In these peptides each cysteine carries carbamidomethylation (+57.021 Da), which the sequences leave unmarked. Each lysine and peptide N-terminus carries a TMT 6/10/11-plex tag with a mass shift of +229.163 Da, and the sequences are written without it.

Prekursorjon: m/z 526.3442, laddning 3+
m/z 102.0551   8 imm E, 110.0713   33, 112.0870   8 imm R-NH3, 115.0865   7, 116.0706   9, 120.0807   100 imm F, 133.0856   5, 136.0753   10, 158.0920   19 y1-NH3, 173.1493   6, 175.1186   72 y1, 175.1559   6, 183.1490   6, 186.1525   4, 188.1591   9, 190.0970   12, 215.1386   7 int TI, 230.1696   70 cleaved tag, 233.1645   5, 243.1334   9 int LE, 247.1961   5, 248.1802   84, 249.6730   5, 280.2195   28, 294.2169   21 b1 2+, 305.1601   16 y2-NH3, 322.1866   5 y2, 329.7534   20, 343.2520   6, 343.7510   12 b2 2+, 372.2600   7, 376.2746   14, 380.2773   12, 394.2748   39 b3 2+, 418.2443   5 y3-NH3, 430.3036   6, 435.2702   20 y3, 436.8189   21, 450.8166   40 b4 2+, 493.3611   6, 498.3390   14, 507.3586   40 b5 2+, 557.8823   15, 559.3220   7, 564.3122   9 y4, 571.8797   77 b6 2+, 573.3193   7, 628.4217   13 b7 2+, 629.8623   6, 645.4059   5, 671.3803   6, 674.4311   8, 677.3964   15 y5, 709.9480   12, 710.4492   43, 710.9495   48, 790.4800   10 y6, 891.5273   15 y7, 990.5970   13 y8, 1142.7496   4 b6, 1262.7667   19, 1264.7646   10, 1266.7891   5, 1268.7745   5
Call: KVTILELFR
Conf.: 99%
Modified residues: only the fixed ones | Calculated monoisotopic mass: 1576.0118 Da | Precursor mass error: -0.6 ppm | Explained intensity: 55% | Cleavages seen: 8 of 8 | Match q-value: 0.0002 | Protein match: Solute carrier family 2, facilitated glucose transporter member 1 (Slc2a1, P17809) | Residues: 256-264 | Measured neutral mass: 1576.011 Da | Stretches of unproven order: none

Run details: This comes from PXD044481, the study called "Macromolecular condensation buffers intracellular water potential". The sample originates from Mus musculus. Experimental condition: material: primary lung fibroblasts; tmt channels: control, hypoosmotic, hyperosmotic, low temperature, high temperature (duplicates) mixed in one run. Digestion: trypsin. Instrument and fragmentation method: Q Exactive, HCD.